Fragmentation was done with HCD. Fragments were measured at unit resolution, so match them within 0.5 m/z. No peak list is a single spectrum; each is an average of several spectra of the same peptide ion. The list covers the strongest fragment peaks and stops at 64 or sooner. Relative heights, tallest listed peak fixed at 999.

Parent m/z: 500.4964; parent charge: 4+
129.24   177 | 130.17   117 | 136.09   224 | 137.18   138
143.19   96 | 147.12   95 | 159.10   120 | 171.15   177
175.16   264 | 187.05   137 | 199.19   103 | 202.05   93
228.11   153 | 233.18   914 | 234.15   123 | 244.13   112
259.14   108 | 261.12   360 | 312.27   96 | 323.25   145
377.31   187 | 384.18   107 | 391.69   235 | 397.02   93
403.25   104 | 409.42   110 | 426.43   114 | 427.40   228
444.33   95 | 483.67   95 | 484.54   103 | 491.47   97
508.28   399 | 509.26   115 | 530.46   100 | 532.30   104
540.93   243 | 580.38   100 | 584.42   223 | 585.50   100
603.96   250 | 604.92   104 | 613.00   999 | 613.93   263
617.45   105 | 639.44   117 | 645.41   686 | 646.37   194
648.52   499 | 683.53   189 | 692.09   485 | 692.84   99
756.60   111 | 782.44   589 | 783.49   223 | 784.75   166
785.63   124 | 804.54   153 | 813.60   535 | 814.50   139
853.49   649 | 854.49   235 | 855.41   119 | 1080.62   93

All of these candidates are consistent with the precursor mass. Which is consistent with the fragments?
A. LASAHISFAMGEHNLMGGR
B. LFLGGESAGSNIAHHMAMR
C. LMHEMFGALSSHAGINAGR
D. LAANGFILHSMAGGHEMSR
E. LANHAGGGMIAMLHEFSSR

Answer: B
Compare the matched b and y ions: 4 for A, 22 for B, 3 for C, 5 for D and 3 for E.

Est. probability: 99%
Ions assigned: y1 at 175.16, a2 at 233.18, b2 at 261.12, y5++ at 323.25, y3 at 377.31, y7++ at 427.40, y4 at 508.28, y4 iso1 at 509.26, y9++ at 540.93, y10++ at 584.42, y11++ at 613.00, b6 at 617.45, y5 at 645.41, y5 iso1 at 646.37, y12++ at 648.52, y13++ at 692.09, y14++ at 756.60, y6 at 782.44, y6 iso1 at 783.49, y16++ at 813.60, y7 at 853.49, y7 iso1 at 854.49, y9 at 1080.62